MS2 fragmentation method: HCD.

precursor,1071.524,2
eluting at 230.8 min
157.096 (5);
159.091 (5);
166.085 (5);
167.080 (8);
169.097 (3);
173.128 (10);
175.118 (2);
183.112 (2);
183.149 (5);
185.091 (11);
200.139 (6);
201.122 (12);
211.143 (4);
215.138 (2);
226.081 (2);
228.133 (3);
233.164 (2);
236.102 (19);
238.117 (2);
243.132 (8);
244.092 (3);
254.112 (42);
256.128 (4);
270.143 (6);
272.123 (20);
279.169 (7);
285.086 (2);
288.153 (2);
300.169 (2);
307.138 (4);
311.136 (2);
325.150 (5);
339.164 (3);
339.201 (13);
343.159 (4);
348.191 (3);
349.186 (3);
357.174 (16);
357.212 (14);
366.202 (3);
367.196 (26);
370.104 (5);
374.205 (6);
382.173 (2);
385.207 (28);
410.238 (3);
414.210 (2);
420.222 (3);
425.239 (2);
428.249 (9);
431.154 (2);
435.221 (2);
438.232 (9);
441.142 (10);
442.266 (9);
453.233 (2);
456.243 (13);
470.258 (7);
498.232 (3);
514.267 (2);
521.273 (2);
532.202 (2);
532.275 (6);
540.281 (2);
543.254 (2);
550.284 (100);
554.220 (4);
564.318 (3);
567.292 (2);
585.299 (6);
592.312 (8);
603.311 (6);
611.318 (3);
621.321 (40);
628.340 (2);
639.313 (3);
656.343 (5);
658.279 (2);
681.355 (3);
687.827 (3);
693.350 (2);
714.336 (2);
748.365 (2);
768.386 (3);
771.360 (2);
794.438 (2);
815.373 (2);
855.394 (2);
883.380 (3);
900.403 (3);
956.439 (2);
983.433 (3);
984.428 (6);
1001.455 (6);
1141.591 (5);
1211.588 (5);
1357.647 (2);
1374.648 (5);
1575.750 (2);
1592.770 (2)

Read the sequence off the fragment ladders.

With a charge of 2+, the precursor at m/z 1071.524 amounts to 2141.033 Da as a neutral molecule.

Series: y; read from: C-terminus; start: water plus a proton (19.018):
y1 166.085: +147.067 = F
y2 279.169: +113.084 = L/I
y3 366.202: +87.033 = S
y4 453.233: +87.031 = S
y5 550.284: +97.051 = P
y6 621.321: +71.037 = A
y7 768.386: +147.065 = F
y? 1141.591: +373.205 = a stretch that the mass alone does not identify
MH+ exceeds the last y ion by 1000.45, corresponding to a stretch that the mass alone does not identify

b ions read from the N-terminal end; the starting point is a proton (1.007):
b2 243.132: +242.125 = a gap, perhaps E + L/I, or K + N
b3 357.174: +114.042 = N
b4 470.258: +113.084 = L/I
b5 656.343: +186.085 = W
b6 771.360: +115.017 = D
b7 900.403: +129.043 = E
b8 1001.455: +101.052 = T
b10 1211.588: +210.133 = a gap, perhaps L/I + P
b11 1374.648: +163.060 = Y
b13 1592.770: +218.122 = a gap, perhaps A + F

That gives (242.125 Da)NLWDET(210.133 Da)YFAPSSLF; these steps do not settle the rest. L stands for leucine or isoleucine, which have the same mass.

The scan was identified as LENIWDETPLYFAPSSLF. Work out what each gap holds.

LE accounts for the 242.125 gap (calc. 242.127).
PL accounts for the 210.133 gap (calc. 210.137).
Calculated mass 2141.036 Da; observed 2141.033 Da.

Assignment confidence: 0.99
Identified fragments: 166.085 (y1) | 279.169 (y2) | 366.202 (y3) | 453.233 (y4) | 550.284 (y5) | 621.321 (y6) | 768.386 (y7) | 1141.591 (y10) | 243.132 (b2) | 357.174 (b3) | 470.258 (b4) | 656.343 (b5) | 771.360 (b6) | 900.403 (b7) | 1001.455 (b8) | 1211.588 (b10) | 1374.648 (b11) | 1592.770 (b13) | 348.191 (y3-H2O) | 435.221 (y4-H2O) | 532.275 (y5-H2O) | 603.311 (y6-H2O) | 339.164 (b3-H2O) | 639.313 (b5-NH3) | 883.380 (b7-NH3) | 983.433 (b8-H2O) | 984.428 (b8-NH3) | 215.138 (a2) | 442.266 (a4) | 628.340 (a5) | 238.117 (int(APS-H2O)) | 254.112 (int(PSS-H2O)) | 256.128 (int(APS)) | 270.143 (int(SSL-H2O)) | 272.123 (int(PSS)) | 288.153 (int(SSL)) | 343.159 (int(APSS)) | 374.205 (int(PLY)) | 382.173 (int(YFA)) | 385.207 (int(PSSL)) | 414.210 (int(NIW)) | 431.154 (int(WDE)) | 521.273 (int(PLYF)) | 532.202 (int(WDET)) | 543.254 (int(ENIW)) | 592.312 (int(PLYFA)) | 159.091 (W immonium)